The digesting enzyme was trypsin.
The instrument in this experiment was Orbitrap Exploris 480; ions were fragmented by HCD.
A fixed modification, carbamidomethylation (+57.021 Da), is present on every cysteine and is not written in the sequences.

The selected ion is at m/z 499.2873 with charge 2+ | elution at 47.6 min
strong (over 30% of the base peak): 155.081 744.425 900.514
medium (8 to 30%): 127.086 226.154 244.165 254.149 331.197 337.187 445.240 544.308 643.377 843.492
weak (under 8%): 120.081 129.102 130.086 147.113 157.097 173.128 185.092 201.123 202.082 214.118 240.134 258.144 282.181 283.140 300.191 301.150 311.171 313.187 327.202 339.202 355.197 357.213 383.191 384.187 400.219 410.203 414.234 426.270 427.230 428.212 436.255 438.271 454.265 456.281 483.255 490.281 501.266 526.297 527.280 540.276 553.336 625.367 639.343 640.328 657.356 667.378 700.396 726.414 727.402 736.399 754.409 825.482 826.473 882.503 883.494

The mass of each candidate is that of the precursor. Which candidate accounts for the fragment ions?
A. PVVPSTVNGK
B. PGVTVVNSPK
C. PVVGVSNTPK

The answer is PGVTVVNSPK, option B. Totals of matched b and y ions: 2 for A, 16 for B and 4 for C.

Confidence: confident
Peak identities: 127.086 = a2, 129.102 = y1-H2O, 130.086 = y1-NH3, 147.113 = y1, 155.081 = b2, 157.097 = internal-GV, 173.128 = internal-VT-CO, 185.092 = internal-SP, 201.123 = internal-VT, 202.082 = internal-NS, 214.118 = internal-VN, 226.154 = a3, 240.134 = internal-GVT-H2O, 244.165 = y2, 254.149 = b3, 258.144 = internal-GVT, 282.181 = internal-VTV-H2O, 283.140 = internal-VNS-H2O, 300.191 = internal-VTV, 301.150 = internal-VNS, 313.187 = y3-H2O, 327.202 = a4, 331.197 = y3, 337.187 = b4-H2O, 355.197 = b4, 357.213 = internal-GVTV, 400.219 = internal-VVNS, 414.234 = internal-TVVN, 426.270 = a5, 427.230 = y4-H2O, 428.212 = y4-NH3, 436.255 = b5-H2O, 445.240 = y4, 454.265 = b5, 490.281 = precursor-H2O^2+, 526.297 = y5-H2O, 527.280 = y5-NH3, 544.308 = y5, 553.336 = b6, 625.367 = y6-H2O, 643.377 = y6, 667.378 = b7, 726.414 = y7-H2O, 727.402 = y7-NH3, 736.399 = b8-H2O, 744.425 = y7, 754.409 = b8, 825.482 = y8-H2O, 826.473 = y8-NH3, 843.492 = y8, 882.503 = y9-H2O, 883.494 = y9-NH3, 900.514 = y9